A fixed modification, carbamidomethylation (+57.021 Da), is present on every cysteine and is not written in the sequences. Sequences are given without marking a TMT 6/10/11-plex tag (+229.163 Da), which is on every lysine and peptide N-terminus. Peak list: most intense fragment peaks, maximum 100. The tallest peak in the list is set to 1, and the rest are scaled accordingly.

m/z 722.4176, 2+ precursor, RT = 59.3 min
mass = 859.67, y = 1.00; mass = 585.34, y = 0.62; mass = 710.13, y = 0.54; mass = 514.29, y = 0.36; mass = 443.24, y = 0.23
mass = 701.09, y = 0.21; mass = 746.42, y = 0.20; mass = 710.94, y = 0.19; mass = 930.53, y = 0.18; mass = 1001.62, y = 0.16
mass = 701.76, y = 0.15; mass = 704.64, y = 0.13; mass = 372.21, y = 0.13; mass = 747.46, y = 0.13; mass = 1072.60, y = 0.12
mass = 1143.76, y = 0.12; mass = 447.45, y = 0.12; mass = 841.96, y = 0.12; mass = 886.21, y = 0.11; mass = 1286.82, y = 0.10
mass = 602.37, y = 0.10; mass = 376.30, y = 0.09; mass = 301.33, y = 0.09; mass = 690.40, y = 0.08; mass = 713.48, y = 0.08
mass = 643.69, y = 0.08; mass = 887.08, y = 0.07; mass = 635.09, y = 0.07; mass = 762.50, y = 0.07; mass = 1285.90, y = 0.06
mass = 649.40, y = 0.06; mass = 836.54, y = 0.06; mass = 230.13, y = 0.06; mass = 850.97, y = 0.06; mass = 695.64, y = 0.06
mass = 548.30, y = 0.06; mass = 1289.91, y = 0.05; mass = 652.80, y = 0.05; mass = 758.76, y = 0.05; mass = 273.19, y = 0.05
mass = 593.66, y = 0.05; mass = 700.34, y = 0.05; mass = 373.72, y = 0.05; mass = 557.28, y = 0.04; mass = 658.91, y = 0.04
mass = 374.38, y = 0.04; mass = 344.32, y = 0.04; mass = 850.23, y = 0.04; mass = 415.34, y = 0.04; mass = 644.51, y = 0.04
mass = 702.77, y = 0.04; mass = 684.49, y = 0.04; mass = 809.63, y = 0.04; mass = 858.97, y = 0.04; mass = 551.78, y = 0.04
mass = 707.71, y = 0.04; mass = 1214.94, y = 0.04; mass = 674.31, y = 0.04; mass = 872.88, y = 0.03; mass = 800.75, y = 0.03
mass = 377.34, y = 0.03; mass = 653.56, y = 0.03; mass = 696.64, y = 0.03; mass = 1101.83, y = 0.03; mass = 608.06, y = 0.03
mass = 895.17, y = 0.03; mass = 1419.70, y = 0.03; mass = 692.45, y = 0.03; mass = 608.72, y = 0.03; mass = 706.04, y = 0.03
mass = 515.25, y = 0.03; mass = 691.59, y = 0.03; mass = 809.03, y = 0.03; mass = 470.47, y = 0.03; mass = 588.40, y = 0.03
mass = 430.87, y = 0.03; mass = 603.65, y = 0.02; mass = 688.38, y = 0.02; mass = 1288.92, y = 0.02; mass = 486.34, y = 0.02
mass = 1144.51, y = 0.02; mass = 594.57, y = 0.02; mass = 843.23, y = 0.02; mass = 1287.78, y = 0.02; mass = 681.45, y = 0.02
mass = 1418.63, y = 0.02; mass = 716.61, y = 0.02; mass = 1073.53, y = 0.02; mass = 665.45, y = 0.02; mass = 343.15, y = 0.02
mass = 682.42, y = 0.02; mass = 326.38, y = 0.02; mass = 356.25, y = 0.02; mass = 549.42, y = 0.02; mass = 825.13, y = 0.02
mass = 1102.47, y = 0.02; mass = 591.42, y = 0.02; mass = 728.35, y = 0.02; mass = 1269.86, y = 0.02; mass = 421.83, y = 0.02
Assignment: AAAAAPPGPPAPAR
Conf.: 0.99
Runners-up: nothing close
Modified residues: only the fixed ones
Precursor error: +0.7 ppm
Matched intensity: 42%
Cleavages seen: 8 of 13
Protein's organism: Paratrimastix pyriformis
Residues the ladder does not order: P7-G8, P9-A11, P12-R14
Marked peaks:
mz,ion
343.15,y3
762.50,y8
859.67,y9
930.53,y10
1001.62,y11
1072.60,y12
1143.76,y13
301.33,b1
372.21,b2
443.24,b3
514.29,b4
585.34,b5
836.54,b8
273.19,a1
344.32,a2
415.34,a3
486.34,a4
557.28,a5
515.25,b4 isotope
1073.53,y12 isotope

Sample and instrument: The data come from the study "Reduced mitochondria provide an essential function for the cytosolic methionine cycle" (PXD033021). Sample organism: Paratrimastix pyriformis. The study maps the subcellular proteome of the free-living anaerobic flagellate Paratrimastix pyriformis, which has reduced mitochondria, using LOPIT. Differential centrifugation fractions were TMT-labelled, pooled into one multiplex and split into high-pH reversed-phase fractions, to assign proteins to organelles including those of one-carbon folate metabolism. Digestion protease: trypsin. Setup: Orbitrap Fusion, CID. The fragment scans are low resolution (about ±0.5 m/z).